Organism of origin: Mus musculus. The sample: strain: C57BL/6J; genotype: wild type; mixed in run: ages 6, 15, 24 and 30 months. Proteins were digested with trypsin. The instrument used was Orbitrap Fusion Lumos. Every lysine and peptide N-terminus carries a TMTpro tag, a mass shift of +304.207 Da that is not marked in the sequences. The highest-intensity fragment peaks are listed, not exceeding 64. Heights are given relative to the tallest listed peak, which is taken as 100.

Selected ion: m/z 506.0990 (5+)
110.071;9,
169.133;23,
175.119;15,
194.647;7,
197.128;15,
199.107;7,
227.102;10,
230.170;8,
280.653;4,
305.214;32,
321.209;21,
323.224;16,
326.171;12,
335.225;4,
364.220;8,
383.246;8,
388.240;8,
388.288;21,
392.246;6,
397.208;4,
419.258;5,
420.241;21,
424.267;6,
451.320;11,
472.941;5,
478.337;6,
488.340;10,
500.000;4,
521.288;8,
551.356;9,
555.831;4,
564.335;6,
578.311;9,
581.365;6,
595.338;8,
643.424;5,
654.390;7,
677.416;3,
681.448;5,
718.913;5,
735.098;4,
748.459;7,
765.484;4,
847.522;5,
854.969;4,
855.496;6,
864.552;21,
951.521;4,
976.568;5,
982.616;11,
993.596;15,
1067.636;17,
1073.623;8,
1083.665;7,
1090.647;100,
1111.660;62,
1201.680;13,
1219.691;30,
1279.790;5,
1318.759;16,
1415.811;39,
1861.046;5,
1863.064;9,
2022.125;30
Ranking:
- DTGKTPVEPEVAIHRIR: 0.99
Modifications: only the fixed ones
Formula: C99[13C]14H190N28[15N]4O32
Theoretical neutral mass: 2525.4575 Da
Bond coverage: 12 of 16
Neutral mass: 2525.459 Da
Order not shown by the fragments: K4-T5, A12-I13, H14-I16
Assigned peaks: {"110.07": "immonium H", "169.13": "internal PV-28", "175.12": "y1", "197.13": "internal PV", "199.11": "internal TP", "227.10": "internal EP", "305.21": "intact tag", "326.17": "internal PVE", "364.22": "y9^3", "383.25": "y6^2", "392.25": "a1", "397.21": "internal PEVA", "420.24": "b1", "424.27": "y7-17^2", "521.29": "b2", "564.34": "y4-17", "578.31": "b3", "581.37": "y4", "654.39": "b7^2", "677.42": "y5-17", "718.91": "b8^2", "748.46": "y6-17", "765.48": "y6", "847.52": "y7-17", "864.55": "y7", "976.57": "y8-17", "993.60": "y8", "1073.62": "y9-17", "1083.67": "a5", "1090.65": "y9", "1111.66": "b5", "1201.68": "y10-18", "1219.69": "y10", "1318.76": "y11", "1415.81": "y12"}